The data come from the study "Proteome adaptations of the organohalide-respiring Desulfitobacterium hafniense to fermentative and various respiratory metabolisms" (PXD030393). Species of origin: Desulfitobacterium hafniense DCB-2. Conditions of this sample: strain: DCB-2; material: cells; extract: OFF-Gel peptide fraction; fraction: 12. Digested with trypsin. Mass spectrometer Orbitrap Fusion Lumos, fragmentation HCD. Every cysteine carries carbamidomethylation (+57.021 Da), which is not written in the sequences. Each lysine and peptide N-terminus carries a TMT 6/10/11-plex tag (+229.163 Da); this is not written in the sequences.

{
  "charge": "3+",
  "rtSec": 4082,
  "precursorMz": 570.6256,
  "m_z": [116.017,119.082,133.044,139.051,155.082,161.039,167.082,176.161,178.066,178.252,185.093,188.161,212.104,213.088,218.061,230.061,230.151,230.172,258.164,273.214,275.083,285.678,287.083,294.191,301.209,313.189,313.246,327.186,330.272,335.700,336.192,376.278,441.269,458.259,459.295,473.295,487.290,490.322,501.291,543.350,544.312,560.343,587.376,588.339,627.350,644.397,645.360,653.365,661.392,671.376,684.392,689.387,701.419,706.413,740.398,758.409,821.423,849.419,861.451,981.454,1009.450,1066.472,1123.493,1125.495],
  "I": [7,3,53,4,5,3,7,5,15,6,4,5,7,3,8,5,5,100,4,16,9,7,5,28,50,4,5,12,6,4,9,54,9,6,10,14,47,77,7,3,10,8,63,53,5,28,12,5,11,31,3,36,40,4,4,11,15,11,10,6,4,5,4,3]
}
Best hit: AWTTCCGGPNK
Assignment confidence: 99%
Chemical formula: C67[13C]8H118N18[15N]2O21S2
Calculated mass: 1708.8431 Da
Precursor mass error: +6.9 ppm
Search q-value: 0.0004
Source protein: Cysteine-rich domain-containing protein (Dhaf_2911, B8FYL1)
Position in protein: 267-277
Protein's organism: Desulfitobacterium hafniense
Precursor neutral mass: 1708.855 Da
Residues the ladder does not order: none
Assigned peaks:
- 230.172: whole tag
- 490.322: y2
- 587.376: y3
- 376.278: y1
- 133.044: imm(C(cam))
- 588.339: b3
- 301.209: b1
- 487.290: b2
- 701.419: y5
- 689.387: b4
- 671.376: b4-H2O
- 294.191: y3++
- 644.397: y4
- 273.214: a1
- 821.423: a5
- 473.295: y2-NH3
- 661.392: a4
- 849.419: b5
- 861.451: y6
- 459.295: a2
- 275.083: internal CGG
- 560.343: a3
- 218.061: internal CG
- 285.678: y3-NH3++
- 212.104: internal PN
- 981.454: a6
- 155.082: internal GP
- 1066.472: b7
- 1123.493: b8
- 1009.450: b6
- 684.392: y5-NH3